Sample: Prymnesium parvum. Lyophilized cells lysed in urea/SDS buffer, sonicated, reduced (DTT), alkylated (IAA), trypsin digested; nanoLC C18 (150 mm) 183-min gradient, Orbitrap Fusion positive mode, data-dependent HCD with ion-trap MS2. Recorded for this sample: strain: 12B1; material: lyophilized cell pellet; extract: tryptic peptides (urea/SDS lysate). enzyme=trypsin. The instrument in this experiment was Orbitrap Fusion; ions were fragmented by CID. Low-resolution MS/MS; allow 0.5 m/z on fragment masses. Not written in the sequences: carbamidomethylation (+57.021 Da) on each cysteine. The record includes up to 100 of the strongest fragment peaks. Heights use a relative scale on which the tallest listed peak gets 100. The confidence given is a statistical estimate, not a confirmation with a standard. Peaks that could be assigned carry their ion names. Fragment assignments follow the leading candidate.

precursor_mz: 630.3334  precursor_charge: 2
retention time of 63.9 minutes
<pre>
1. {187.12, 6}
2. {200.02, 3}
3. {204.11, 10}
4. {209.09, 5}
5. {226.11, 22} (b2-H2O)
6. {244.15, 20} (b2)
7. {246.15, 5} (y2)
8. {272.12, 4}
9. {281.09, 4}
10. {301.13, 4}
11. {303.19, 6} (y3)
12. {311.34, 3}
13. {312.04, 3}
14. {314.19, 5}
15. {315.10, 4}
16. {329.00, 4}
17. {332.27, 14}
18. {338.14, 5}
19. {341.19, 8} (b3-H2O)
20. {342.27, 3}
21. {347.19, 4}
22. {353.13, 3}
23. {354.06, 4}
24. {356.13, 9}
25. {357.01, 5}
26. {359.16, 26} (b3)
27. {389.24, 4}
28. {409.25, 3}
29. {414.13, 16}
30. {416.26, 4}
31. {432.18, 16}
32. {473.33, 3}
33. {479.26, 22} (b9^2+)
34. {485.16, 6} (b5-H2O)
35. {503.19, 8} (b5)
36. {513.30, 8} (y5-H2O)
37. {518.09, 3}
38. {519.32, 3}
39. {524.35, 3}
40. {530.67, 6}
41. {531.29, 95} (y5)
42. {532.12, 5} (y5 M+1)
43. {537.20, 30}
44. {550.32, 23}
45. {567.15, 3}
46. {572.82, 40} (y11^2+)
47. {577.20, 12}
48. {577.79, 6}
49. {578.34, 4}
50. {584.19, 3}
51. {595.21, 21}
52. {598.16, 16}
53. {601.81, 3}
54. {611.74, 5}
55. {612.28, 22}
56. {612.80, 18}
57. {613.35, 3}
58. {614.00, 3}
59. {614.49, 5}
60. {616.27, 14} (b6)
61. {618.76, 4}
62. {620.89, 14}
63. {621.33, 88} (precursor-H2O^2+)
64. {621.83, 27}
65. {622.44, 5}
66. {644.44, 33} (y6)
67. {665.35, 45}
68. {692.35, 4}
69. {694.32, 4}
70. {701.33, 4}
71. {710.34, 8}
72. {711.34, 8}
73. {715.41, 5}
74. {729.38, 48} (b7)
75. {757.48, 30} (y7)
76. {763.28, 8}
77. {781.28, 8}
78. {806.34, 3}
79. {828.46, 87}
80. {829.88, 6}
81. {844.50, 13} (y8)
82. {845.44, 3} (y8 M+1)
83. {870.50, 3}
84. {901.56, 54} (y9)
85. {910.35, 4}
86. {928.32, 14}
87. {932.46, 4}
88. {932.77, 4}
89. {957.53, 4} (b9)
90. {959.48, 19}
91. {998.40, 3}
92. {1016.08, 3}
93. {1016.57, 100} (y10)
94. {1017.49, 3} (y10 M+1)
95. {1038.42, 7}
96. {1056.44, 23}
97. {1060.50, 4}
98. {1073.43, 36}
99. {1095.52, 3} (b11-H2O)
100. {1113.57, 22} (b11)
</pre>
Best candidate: DKDGSLLPMGVK
Conf.: very high, 99%
Chemical formula: C54H94N14O18S
Monoisotopic mass: 1258.6591 Da
Share of listed intensity explained: 49%
Bonds covered: 10 of 11
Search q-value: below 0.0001
Protein's organism: Prymnesium parvum